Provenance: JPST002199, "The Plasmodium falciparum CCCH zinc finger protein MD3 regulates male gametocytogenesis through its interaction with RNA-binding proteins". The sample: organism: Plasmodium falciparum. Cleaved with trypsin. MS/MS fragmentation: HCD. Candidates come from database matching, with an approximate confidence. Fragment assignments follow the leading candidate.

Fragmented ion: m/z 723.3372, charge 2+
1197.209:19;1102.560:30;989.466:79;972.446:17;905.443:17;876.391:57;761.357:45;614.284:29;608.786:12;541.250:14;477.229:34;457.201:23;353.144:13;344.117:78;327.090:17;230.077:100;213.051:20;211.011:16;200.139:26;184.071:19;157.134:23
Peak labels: 477.229 -> y4+, 614.284 -> y5+ +H, 761.357 -> y6+ +F, 876.391 -> y7+ +D, 989.466 -> y8+ +L, 1102.560 -> y9+ +I, 230.077 -> b2+ +ND, 344.117 -> b3+ +N, 457.201 -> b4+ +I, 972.446 -> y8-NH3+, 213.051 -> b2-NH3+, 327.090 -> b3-NH3+
Leading candidate: NDNILDFHSNEK (confidence 0.99)
Chemical formula: C61H92N18O23
Monoisotopic mass: 1444.6583 Da
Intensity explained: 77%
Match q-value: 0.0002
Neutral mass: 1444.660 Da
Stretches of unproven order: N1-D2, S9-K12